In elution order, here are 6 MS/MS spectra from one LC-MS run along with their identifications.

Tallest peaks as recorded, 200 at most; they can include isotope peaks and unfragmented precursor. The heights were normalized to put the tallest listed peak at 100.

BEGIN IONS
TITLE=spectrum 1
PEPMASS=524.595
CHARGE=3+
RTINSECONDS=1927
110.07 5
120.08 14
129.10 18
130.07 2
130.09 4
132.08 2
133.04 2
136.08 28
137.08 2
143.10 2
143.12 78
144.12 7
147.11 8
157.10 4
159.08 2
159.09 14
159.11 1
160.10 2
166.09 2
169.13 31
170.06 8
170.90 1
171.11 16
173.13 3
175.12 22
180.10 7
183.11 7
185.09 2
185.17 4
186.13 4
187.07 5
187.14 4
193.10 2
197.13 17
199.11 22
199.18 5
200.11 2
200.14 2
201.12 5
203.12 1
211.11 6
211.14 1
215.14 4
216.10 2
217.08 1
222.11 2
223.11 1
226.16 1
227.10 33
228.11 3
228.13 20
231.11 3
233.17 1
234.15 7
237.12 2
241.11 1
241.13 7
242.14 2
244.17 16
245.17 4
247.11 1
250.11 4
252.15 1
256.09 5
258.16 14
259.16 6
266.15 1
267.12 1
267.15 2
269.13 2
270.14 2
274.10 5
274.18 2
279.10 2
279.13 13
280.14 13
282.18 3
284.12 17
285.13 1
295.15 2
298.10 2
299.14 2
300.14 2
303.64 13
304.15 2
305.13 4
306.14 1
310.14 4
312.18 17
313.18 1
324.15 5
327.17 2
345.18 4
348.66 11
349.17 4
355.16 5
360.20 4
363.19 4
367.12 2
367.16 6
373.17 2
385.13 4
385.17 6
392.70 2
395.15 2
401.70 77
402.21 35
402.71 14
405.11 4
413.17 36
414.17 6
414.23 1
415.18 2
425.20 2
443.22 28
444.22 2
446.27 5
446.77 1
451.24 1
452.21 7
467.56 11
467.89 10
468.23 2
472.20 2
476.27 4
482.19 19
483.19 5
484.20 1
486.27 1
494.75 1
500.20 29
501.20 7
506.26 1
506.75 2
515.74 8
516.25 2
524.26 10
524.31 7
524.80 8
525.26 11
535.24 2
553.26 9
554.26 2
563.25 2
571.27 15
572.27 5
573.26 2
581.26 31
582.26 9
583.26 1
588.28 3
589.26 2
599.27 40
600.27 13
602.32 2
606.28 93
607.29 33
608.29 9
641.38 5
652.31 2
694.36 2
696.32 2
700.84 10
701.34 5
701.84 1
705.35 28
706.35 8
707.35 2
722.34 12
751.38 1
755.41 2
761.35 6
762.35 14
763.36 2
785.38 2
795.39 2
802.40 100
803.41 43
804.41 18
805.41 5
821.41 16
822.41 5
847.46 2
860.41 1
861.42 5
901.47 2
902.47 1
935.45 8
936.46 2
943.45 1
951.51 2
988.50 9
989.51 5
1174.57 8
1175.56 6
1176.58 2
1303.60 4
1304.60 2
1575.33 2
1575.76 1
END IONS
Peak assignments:
- H immonium, 110.07
- Y immonium, 136.08
- Y immonium+i, 137.08
- a2, 143.12
- a2+i, 144.12
- internal EG-CO, 159.08
- internal VP-CO, 169.13
- b2, 171.11
- y1, 175.12
- internal EG, 187.07
- internal VP, 197.13
- internal PE-CO, 199.11
- internal PE-CO+i, 200.11
- internal LP, 211.14
- internal ES, 217.08
- y3(2+), 222.11
- internal PE, 227.10
- internal PE+i, 228.11
- internal GES-H2O, 256.09
- internal GES, 274.10
- internal PEG, 284.12
- internal PEG+i, 285.13
- y2-NH3, 295.15
- y4(2+), 303.64
- y4(2+)+i, 304.15
- y2, 312.18
- y2+i, 313.18
- internal GESV, 373.17
- y6(2+), 401.70
- y6(2+)+i, 402.21
- y6(2+)+2i, 402.71
- internal PEGE, 413.17
- internal PEGE+i, 414.17
- internal PEGE+2i, 415.18
- y3, 443.22
- y3+i, 444.22
- y7(2+), 451.24
- y12(3+), 467.56
- y12(3+)+i, 467.89
- y12(3+)+2i, 468.23
- y8(2+), 494.75
- internal PEGES, 500.20
- internal PEGES+i, 501.20
- prec(3+), 524.26
- internal PEGESV, 599.27
- internal PEGESV+i, 600.27
- y4, 606.28
- y4+i, 607.29
- y4+2i, 608.29
- y11(2+), 652.31
- y12(2+), 700.84
- y12(2+)+i, 701.34
- y12(2+)+2i, 701.84
- y5, 705.35
- y5+i, 706.35
- y5+2i, 707.35
- y6-NH3, 785.38
- y6, 802.40
- y6+i, 803.41
- y6+2i, 804.41
- y6+3i, 805.41
- y7, 901.47
- y8, 988.50
- y8+i, 989.51
- y10, 1174.57
- y10+i, 1175.56
- y11, 1303.60
- y11+i, 1304.60
Putative peptide: GLPEGESVPVYMHR isolated at M+1 99%
PTMs: none; Chemical formula: C69H107N19O21S; Monoisotopic mass: 1569.7610 Da; From protein: Fatty acid synthase (PSYICH_LOCUS15116, A0A9P0DBQ1)

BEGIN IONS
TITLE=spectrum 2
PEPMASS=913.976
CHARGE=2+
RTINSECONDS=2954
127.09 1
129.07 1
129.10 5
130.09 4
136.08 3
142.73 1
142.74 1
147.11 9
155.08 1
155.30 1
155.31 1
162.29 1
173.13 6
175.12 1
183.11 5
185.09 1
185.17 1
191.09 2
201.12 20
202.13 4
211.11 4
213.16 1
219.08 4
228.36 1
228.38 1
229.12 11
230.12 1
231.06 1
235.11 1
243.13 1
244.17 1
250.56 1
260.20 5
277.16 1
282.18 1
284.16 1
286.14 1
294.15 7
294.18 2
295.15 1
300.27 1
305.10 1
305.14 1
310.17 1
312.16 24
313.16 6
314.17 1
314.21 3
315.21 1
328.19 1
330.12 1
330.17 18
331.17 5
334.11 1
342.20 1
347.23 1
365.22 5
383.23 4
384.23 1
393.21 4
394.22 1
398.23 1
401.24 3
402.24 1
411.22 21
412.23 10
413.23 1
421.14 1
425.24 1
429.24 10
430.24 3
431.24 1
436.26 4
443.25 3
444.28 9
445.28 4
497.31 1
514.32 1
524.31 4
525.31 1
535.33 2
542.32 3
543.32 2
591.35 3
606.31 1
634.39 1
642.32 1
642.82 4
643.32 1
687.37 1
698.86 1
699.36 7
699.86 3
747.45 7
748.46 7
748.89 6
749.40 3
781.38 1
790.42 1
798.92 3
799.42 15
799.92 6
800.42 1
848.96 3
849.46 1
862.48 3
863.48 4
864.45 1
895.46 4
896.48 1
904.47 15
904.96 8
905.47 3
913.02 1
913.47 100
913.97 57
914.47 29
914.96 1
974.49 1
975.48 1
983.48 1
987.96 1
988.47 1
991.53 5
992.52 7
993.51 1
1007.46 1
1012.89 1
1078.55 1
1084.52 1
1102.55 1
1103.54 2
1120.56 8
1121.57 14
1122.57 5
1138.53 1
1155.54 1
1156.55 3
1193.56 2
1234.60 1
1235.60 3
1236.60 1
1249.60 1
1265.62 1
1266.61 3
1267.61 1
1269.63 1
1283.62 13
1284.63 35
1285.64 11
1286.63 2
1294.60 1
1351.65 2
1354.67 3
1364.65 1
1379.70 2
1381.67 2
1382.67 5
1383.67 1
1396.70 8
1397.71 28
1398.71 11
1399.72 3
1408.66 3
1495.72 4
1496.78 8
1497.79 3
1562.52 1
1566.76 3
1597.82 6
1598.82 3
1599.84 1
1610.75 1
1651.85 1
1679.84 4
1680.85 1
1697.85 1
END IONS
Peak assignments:
- y1-H2O, 129.10
- y1-NH3, 130.09
- Y immonium, 136.08
- y1, 147.11
- internal PS, 185.09
- internal VL-CO, 185.17
- a2, 201.12
- a2+i, 202.13
- b2-H2O, 211.11
- internal VL, 213.16
- b2, 229.12
- y2, 260.20
- internal LY, 277.16
- b3-H2O, 312.16
- b3-H2O+i, 313.16
- internal TVL, 314.21
- internal TVL+i, 315.21
- b3, 330.17
- b3+i, 331.17
- y3, 347.23
- a4, 401.24
- a4+i, 402.24
- b4-H2O, 411.22
- b4-H2O+i, 412.23
- b4-H2O+2i, 413.23
- b4, 429.24
- b4+i, 430.24
- b4+2i, 431.24
- y4, 444.28
- y4+i, 445.28
- a5, 514.32
- b5-H2O, 524.31
- b5-H2O+i, 525.31
- b5, 542.32
- b5+i, 543.32
- y5, 591.35
- y10(2+), 642.32
- y10(2+)+i, 642.82
- y10(2+)+2i, 643.32
- b6-H2O, 687.37
- y11(2+), 698.86
- y11(2+)+i, 699.36
- y11(2+)+2i, 699.86
- y6, 747.45
- y13(2+), 798.92
- y13(2+)+i, 799.42
- y13(2+)+2i, 799.92
- y13(2+)+3i, 800.42
- y7, 862.48
- y7+i, 863.48
- y8-NH3, 974.49
- y8, 991.53
- y9-H2O, 1102.55
- y9-NH3, 1103.54
- y9, 1120.56
- y9+i, 1121.57
- y9+2i, 1122.57
- b10, 1234.60
- y10-H2O, 1265.62
- y10-NH3, 1266.61
- y10-NH3+i, 1267.61
- y10, 1283.62
- y10+i, 1284.63
- y10+2i, 1285.64
- y10+3i, 1286.63
- b11-NH3, 1364.65
- y11-NH3, 1379.70
- b11, 1381.67
- b11+i, 1382.67
- b11+2i, 1383.67
- y11, 1396.70
- y11+i, 1397.71
- y11+2i, 1398.71
- y11+3i, 1399.72
Putative peptide: EVTVLYEEDRFPSLK isolated at M+2 99%
PTMs: none; Chemical formula: C83H129N19O27; Monoisotopic mass: 1823.9305 Da; From protein: Titin (PSYICH_LOCUS13790, A0A9P0D7V0)

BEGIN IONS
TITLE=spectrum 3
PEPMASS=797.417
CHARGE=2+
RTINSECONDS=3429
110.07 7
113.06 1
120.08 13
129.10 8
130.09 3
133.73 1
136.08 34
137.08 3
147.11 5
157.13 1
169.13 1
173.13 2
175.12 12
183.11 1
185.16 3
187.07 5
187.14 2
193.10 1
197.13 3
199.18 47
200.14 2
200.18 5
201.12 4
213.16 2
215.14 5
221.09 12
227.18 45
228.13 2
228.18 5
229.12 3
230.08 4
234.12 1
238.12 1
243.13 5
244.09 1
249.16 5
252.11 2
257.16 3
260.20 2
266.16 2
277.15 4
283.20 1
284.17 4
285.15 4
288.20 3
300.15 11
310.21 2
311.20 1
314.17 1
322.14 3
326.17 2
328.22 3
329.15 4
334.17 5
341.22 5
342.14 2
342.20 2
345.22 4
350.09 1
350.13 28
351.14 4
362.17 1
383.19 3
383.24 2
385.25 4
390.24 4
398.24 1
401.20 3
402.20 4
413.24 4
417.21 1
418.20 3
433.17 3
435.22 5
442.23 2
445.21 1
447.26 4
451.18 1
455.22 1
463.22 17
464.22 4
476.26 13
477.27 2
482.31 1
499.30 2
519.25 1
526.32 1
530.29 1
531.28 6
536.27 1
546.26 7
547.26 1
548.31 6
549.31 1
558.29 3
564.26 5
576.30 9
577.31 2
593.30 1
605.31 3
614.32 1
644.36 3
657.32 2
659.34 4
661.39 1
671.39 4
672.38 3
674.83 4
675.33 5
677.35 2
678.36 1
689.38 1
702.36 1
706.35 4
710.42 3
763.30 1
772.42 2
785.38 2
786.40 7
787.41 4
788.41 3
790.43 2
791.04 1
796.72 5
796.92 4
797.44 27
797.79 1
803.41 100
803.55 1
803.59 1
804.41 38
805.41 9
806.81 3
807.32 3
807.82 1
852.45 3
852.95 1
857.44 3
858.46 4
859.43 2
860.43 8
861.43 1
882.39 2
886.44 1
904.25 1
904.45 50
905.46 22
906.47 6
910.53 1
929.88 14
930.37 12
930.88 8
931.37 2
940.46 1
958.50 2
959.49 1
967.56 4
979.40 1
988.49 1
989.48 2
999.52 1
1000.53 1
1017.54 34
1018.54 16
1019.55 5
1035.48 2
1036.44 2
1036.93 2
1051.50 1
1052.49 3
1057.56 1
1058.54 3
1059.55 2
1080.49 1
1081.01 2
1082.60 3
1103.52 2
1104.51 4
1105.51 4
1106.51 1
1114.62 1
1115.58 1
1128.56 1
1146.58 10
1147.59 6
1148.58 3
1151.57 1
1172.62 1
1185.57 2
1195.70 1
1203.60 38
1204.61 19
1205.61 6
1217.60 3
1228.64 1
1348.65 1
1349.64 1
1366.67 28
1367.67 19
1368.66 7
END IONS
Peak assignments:
- Y immonium, 136.08
- Y immonium+i, 137.08
- y1, 175.12
- internal GE, 187.07
- internal LT-CO, 187.14
- internal YG-CO, 193.10
- internal LT-H2O, 197.13
- a2, 199.18
- a2+i, 200.18
- internal LT, 215.14
- internal YG, 221.09
- b2, 227.18
- b2+i, 228.18
- internal EL, 243.13
- internal LY-CO, 249.16
- internal LY, 277.15
- y2, 288.20
- internal GEL, 300.15
- internal LYG, 334.17
- internal YGE, 350.13
- internal YGE+i, 351.14
- b3, 390.24
- internal GELT, 401.20
- y7(2+), 402.20
- internal LTPT, 413.24
- b4, 447.26
- internal LYGE, 463.22
- internal LYGE+i, 464.22
- y4, 476.26
- y4+i, 477.27
- a5, 548.31
- a5+i, 549.31
- b5-H2O, 558.29
- b5, 576.30
- b5+i, 577.31
- y11-H2O(2+), 593.30
- y5, 605.31
- a6, 661.39
- y12-H2O(2+), 674.83
- y12-H2O(2+)+i, 675.33
- b6, 689.38
- y6, 706.35
- b7-H2O, 772.42
- b7, 790.43
- prec(2+), 796.92
- y7, 803.41
- y7+i, 804.41
- y7+2i, 805.41
- y8-H2O, 886.44
- y8, 904.45
- y8+i, 905.46
- y8+2i, 906.47
- y9-H2O, 999.52
- y9-H2O+i, 1000.53
- y9, 1017.54
- y9+i, 1018.54
- y10-H2O, 1128.56
- y10, 1146.58
- y10+i, 1147.59
- y11, 1203.60
- y11+i, 1204.61
- y11+2i, 1205.61
- y12-H2O, 1348.65
- y12-NH3, 1349.64
- y12, 1366.67
- y12+i, 1367.67
- y12+2i, 1368.66
Putative peptide: LLYGELTPTEGMIR isolated at M+1 90%
PTMs: none; Chemical formula: C71H117N17O22S; Monoisotopic mass: 1591.8280 Da; From protein: ATP-binding cassette sub-family F member 2 (PSYICH_LOCUS14820, A0A9P0GHY1)

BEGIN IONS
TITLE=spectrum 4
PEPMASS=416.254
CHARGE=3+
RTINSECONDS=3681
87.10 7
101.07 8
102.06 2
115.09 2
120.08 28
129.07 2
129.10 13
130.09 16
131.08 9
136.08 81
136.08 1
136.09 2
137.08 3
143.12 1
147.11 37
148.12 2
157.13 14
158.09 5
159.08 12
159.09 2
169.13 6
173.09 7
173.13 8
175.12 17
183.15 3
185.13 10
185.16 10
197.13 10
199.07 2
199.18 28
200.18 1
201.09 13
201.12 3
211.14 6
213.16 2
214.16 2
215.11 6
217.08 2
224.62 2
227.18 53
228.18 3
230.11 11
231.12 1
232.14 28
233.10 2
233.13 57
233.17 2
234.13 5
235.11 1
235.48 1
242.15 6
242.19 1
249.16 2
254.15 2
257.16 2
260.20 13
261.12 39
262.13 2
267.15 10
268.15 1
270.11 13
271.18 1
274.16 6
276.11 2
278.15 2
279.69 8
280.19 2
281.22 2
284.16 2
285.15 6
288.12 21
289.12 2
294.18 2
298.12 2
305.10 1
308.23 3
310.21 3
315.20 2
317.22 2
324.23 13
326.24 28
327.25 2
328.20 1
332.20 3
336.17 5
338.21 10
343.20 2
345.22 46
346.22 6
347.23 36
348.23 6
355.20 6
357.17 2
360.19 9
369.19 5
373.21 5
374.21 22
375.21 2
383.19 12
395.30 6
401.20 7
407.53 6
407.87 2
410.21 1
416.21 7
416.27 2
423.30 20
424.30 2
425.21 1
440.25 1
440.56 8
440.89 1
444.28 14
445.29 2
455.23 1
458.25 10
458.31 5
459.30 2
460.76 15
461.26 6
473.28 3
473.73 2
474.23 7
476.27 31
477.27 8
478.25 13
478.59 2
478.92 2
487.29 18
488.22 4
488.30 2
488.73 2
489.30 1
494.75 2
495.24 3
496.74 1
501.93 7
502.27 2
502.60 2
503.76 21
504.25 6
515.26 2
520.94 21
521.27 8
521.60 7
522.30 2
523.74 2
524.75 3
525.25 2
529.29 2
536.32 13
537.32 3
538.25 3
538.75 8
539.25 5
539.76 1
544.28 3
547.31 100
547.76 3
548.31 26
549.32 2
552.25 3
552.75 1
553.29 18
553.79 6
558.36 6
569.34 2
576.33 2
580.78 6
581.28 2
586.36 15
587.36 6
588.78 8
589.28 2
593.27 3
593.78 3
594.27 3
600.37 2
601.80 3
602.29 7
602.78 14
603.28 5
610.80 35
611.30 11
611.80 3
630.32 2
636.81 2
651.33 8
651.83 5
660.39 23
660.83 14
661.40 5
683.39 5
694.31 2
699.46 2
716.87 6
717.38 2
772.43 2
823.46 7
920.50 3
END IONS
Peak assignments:
- E immonium, 102.06
- y1-H2O, 129.10
- y1-NH3, 130.09
- Y immonium, 136.08
- Y immonium+i, 137.08
- y1, 147.11
- y1+i, 148.12
- a2, 199.18
- a2+i, 200.18
- b2, 227.18
- b2+i, 228.18
- y2-H2O, 242.19
- y2, 260.20
- internal AES-H2O, 270.11
- y5(2+), 274.16
- internal AES, 288.12
- internal AES+i, 289.12
- b3-H2O, 308.23
- internal LVP, 310.21
- b3, 326.24
- b3+i, 327.25
- y3, 347.23
- y3+i, 348.23
- internal VPY, 360.19
- internal PYL, 374.21
- internal PYL+i, 375.21
- a4, 395.30
- b4, 423.30
- b4+i, 424.30
- y8(2+), 460.76
- y8(2+)+i, 461.26
- internal LVPY, 473.28
- y4, 476.27
- y4+i, 477.27
- y5-H2O, 529.29
- y5, 547.31
- y5+i, 548.31
- y5+2i, 549.32
- a5, 558.36
- b5, 586.36
- b5+i, 587.36
- y6, 660.39
- y7, 823.46
- y8, 920.50
Putative peptide: LLVPYLAESIK isolated at M+1 99%
PTMs: none; Chemical formula: C60H100N12O16; Monoisotopic mass: 1244.7380 Da; From protein: 3-hydroxyacyl-CoA dehydrogenase (PSYICH_LOCUS1880, A0A9P0CG67)

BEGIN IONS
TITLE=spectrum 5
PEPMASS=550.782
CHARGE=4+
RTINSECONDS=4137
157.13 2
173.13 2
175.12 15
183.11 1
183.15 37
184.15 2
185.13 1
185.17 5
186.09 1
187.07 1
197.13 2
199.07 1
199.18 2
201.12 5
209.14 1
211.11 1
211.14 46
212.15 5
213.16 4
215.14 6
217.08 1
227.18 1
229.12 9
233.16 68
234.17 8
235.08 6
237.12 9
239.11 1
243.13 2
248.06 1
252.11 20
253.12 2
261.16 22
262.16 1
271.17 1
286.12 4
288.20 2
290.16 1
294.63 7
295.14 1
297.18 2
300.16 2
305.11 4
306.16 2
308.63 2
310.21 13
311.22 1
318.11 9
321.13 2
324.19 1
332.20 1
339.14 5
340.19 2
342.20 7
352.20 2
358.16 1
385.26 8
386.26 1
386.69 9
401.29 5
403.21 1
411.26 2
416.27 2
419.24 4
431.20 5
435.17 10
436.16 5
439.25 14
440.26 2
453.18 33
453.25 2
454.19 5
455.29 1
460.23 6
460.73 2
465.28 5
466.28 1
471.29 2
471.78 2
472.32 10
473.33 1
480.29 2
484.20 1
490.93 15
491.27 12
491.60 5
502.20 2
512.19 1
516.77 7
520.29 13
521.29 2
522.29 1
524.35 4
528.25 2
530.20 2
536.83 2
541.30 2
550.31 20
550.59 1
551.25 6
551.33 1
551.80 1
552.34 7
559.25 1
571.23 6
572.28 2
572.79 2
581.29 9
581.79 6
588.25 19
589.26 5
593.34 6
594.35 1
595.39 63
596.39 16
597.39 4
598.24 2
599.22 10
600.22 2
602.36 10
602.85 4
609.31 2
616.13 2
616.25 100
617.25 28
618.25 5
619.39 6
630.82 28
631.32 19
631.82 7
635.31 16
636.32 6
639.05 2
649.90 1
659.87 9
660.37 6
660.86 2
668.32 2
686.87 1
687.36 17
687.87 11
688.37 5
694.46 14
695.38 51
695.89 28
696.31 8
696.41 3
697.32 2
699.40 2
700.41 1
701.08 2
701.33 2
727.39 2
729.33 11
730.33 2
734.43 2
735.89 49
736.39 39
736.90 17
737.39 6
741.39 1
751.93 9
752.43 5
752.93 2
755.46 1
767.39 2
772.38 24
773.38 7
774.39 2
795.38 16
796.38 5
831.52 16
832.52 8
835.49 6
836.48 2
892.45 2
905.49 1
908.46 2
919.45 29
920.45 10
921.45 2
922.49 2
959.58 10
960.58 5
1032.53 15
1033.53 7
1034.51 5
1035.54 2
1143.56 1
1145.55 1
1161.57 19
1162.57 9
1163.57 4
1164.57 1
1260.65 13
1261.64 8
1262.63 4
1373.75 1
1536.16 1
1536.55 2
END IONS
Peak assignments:
- y1, 175.12
- internal IP-CO, 183.15
- internal IP-CO+i, 184.15
- internal LV-CO, 185.17
- internal TI-H2O, 197.13
- internal DT-H2O, 199.07
- internal VE-CO, 201.12
- internal VE-H2O, 211.11
- internal IP, 211.14
- internal IP+i, 212.15
- internal LV, 213.16
- internal TI, 215.14
- internal DT, 217.08
- internal VE, 229.12
- internal LF-CO, 233.16
- internal LF-CO+i, 234.17
- b2-NH3, 235.08
- internal EL, 243.13
- b2, 252.11
- b2+i, 253.12
- internal LF, 261.16
- internal LF+i, 262.16
- y2, 306.16
- b5(2+), 308.63
- internal PLV, 310.21
- internal PLV+i, 311.22
- b3-H2O, 321.13
- internal LVE-H2O, 324.19
- b3, 339.14
- internal LVE, 342.20
- y6(2+), 386.69
- y3, 419.24
- b4-H2O, 435.17
- internal PLVE, 439.25
- internal PLVE+i, 440.26
- b4, 453.18
- b4+i, 454.19
- y7(2+), 460.23
- y7(2+)+i, 460.73
- y12(3+), 490.93
- y12(3+)+i, 491.27
- y12(3+)+2i, 491.60
- internal HSNY, 502.20
- y8(2+), 516.77
- y4, 520.29
- y4+i, 521.29
- internal PLVEL, 552.34
- y9-H2O(2+), 572.28
- y9-H2O(2+)+i, 572.79
- y9(2+), 581.29
- y9(2+)+i, 581.79
- a5, 588.25
- a5+i, 589.26
- b5-H2O, 598.24
- b5-NH3, 599.22
- b5-NH3+i, 600.22
- b5, 616.25
- b5+i, 617.25
- b5+2i, 618.25
- y10(2+), 630.82
- y10(2+)+i, 631.32
- y10(2+)+2i, 631.82
- y5, 635.31
- y5+i, 636.32
- y11(2+), 687.36
- y11(2+)+i, 687.87
- y11(2+)+2i, 688.37
- a6, 701.33
- b6, 729.33
- b6+i, 730.33
- y12(2+), 735.89
- y12(2+)+i, 736.39
- y12(2+)+2i, 736.90
- y12(2+)+3i, 737.39
- y6, 772.38
- y6+i, 773.38
- y6+2i, 774.39
- y7, 919.45
- y7+i, 920.45
- y7+2i, 921.45
- y8, 1032.53
- y8+i, 1033.53
- y17-NH3(2+), 1034.51
- y9-H2O, 1143.56
- y9, 1161.57
- y9+i, 1162.57
- y10, 1260.65
- y10+i, 1261.64
Putative peptide: NHSNYIPLVELFHDTIMR isolated at M+1 99%
PTMs: none; Chemical formula: C99H151N27O28S; Monoisotopic mass: 2198.0943 Da; From protein: Farnesyl pyrophosphate synthase (PSYICH_LOCUS1910, A0A9P0G8G0)

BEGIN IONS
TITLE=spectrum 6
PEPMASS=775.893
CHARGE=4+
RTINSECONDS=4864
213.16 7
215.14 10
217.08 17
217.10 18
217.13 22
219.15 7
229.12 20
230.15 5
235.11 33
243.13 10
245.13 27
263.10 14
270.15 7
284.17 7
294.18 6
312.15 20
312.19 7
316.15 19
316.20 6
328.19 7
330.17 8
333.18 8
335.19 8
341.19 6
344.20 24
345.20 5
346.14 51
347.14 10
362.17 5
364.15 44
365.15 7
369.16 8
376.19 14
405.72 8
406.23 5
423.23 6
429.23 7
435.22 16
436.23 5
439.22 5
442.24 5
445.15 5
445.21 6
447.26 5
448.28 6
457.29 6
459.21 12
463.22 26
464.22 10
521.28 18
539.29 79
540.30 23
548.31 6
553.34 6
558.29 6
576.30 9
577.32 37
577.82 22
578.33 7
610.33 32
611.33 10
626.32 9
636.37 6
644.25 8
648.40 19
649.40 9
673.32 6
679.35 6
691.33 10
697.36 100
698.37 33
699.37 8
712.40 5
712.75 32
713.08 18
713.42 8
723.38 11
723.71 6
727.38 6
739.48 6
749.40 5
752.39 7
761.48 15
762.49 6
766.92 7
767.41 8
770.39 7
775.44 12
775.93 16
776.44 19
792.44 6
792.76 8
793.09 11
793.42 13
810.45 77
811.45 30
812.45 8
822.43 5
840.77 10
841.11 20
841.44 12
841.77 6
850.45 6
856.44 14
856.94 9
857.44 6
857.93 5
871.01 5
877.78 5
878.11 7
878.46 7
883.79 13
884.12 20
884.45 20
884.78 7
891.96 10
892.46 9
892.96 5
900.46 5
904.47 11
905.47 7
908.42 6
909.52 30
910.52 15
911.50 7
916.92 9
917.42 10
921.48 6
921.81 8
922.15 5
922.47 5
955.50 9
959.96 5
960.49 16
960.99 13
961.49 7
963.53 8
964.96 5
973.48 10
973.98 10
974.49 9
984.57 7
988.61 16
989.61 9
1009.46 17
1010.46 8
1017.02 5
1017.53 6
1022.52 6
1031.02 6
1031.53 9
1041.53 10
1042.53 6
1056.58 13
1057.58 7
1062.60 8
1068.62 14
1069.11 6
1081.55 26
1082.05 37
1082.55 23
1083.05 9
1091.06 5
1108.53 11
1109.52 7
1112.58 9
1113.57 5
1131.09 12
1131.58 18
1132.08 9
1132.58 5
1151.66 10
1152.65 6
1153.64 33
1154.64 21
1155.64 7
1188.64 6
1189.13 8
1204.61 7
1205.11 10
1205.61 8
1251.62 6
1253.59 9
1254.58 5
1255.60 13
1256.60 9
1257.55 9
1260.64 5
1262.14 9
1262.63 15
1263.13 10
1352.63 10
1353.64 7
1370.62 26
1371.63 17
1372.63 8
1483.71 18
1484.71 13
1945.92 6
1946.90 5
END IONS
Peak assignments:
- internal VL, 213.16
- internal LE-CO, 215.14
- internal SE, 217.08
- b2-H2O, 217.10
- internal PF-CO, 217.13
- internal EV, 229.12
- b2, 235.11
- internal LE, 243.13
- internal PF, 245.13
- internal DF, 263.10
- y5(2+), 270.15
- y2, 284.17
- internal SEV, 316.15
- internal VLD, 328.19
- y3, 341.19
- internal PFV, 344.20
- internal PFV+i, 345.20
- b3-H2O, 346.14
- b3-H2O+i, 347.14
- internal DFV, 362.17
- b3, 364.15
- b3+i, 365.15
- internal LDF, 376.19
- y8(2+), 405.72
- y8(2+)+i, 406.23
- internal SEVL, 429.23
- a4, 435.22
- a4+i, 436.23
- y4, 442.24
- internal FVLS, 447.26
- b4, 463.22
- b4+i, 464.22
- y5, 539.29
- y5+i, 540.30
- a5, 548.31
- b5-H2O, 558.29
- b5, 576.30
- y11(2+), 577.32
- y11(2+)+i, 577.82
- y6, 610.33
- y6+i, 611.33
- b6-H2O, 673.32
- y7-H2O, 679.35
- b6, 691.33
- y7, 697.36
- y7+i, 698.37
- y7+2i, 699.37
- y8-H2O, 792.44
- y8, 810.45
- y8+i, 811.45
- y8+2i, 812.45
- b16-NH3(2+), 908.42
- y9, 909.52
- y9+i, 910.52
- b16(2+), 916.92
- b16(2+)+i, 917.42
- b17-NH3(2+), 964.96
- y19-NH3(2+), 1022.52
- y19(2+), 1031.02
- y19(2+)+i, 1031.53
- y10, 1056.58
- y10+i, 1057.58
- y20(2+), 1081.55
- y20(2+)+i, 1082.05
- y20(2+)+2i, 1082.55
- y20(2+)+3i, 1083.05
- y21(2+), 1131.09
- y11, 1153.64
- y11+i, 1154.64
- y11+2i, 1155.64
- y22(2+), 1204.61
- y22(2+)+i, 1205.11
- y22(2+)+2i, 1205.61
- y23(2+), 1262.14
- y23(2+)+i, 1262.63
- y23(2+)+2i, 1263.13
- b17, 1945.92
Putative peptide: FSEVLDFVTDNLEHEGLPFVLSAPTGHK isolated at M+2 99%
PTMs: none; Chemical formula: C142H212N34O44; Monoisotopic mass: 3097.5397 Da; From protein: UBX domain-containing protein (PSYICH_LOCUS8379, A0A9P0CUS4)

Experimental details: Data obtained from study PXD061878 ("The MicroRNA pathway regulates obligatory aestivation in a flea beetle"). The specimen is from Psylliodes chrysocephalus. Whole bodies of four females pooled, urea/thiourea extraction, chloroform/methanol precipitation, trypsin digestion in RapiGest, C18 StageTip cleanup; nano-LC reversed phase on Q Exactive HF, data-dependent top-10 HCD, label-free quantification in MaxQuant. The sample: material: whole body, adult females (pool of 4). Digestion of the proteins employed trypsin. MS/MS fragmentation: HCD.